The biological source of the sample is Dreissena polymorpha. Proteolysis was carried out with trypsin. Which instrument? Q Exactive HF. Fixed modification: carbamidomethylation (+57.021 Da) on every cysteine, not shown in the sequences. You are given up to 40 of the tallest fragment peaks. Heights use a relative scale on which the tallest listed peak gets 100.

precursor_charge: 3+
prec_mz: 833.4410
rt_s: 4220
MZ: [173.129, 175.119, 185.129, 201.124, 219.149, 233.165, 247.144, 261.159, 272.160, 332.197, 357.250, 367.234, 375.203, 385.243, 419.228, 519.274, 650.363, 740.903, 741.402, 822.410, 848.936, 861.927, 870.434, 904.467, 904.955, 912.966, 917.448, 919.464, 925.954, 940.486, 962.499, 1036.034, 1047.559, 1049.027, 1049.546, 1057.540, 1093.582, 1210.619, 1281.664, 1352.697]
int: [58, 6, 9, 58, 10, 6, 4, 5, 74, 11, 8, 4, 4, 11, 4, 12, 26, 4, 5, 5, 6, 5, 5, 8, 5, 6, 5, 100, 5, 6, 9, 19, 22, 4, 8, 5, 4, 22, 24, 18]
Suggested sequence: none found
Measured neutral mass: 2497.301 Da